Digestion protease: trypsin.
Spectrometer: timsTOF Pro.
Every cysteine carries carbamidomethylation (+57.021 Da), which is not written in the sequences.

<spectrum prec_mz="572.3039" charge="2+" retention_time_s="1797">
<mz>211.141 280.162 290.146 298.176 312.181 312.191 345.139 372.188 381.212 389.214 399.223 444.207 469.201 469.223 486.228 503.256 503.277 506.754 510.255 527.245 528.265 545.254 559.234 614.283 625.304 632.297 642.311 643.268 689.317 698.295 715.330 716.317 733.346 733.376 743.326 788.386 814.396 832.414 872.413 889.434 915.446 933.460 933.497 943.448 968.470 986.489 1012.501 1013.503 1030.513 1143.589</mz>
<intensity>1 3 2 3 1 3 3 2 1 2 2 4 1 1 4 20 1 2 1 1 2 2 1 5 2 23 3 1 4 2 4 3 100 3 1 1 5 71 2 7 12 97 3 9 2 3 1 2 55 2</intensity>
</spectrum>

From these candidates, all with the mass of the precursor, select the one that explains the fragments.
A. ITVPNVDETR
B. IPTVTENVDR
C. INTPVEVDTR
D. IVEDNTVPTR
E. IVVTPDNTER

B.

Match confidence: confident
Assigned peaks:
211.14 → b2
280.16 → internal PTV-H2O
290.15 → y2
298.18 → internal PTV
312.19 → b3
345.14 → internal TEN
372.19 → y3-NH3
389.21 → y3
399.22 → internal PTVT
444.21 → internal VTEN
486.23 → y4-NH3
503.26 → y4
506.75 → y9-H2O(2+)
528.27 → internal PTVTE
614.28 → y5-H2O
632.30 → y5
642.31 → internal PTVTEN
715.33 → y6-H2O
716.32 → y6-NH3
733.35 → y6
814.40 → y7-H2O
832.41 → y7
915.45 → y8-H2O
933.46 → y8
1012.50 → y9-H2O
1030.51 → y9